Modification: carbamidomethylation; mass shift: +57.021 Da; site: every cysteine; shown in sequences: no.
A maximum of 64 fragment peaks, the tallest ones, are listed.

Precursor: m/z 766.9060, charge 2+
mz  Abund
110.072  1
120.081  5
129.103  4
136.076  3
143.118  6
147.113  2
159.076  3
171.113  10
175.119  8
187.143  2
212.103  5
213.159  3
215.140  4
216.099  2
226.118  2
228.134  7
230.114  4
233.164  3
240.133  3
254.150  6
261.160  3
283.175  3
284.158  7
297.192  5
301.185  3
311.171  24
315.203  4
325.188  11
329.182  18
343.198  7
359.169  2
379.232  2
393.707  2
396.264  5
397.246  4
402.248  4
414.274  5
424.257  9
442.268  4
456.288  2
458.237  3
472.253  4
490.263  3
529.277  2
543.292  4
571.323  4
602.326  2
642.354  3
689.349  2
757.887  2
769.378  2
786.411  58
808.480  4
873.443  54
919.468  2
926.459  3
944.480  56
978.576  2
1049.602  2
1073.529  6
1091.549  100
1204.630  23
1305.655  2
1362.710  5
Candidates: {"VAGTIFASPSAEQVR": "99%"}
Mods: none | Molecular formula: C67H109N19O22 | Precursor error: -1.3 ppm | Cleavages seen: 10 of 14 | From protein: Dihydroxyacetone kinase (SMACR_02626, A0A8S9A4M4) | Position in protein: 86-100
What each peak is: 175.119: y1, 402.248: y3, 602.326: y5, 786.411: y7, 393.707: y7 2+, 873.443: y8, 944.480: y9, 1091.549: y10, 1204.630: y11, 1362.710: y13, 171.113: b2, 228.134: b3, 329.182: b4, 442.268: b5, 769.378: y7-NH3, 1073.529: y10-H2O, 311.171: b4-H2O, 424.257: b5-H2O, 571.323: b6-H2O, 143.118: a2, 301.185: a4, 414.274: a5, 159.076: GT internal, 187.143: TI-CO internal, 212.103: AGT-H2O internal, 215.140: TI internal, 230.114: AGT internal, 233.164: IF-CO internal, 261.160: IF internal, 343.198: AGTI internal, 120.081: Imm-F

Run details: The sample material stems from Sordaria macrospora. Conditions of this sample: material: mycelium; medium: biomalt maize medium (BMM), liquid; time: 3 days growth; extract: anti-TagRFP-T pulldown, in-gel tryptic digest. Proteins were cut into peptides with trypsin. MS instrument: Q Exactive HF. Multiply charged fragments may be listed at their singly charged m/z, since the data were charge-deconvoluted.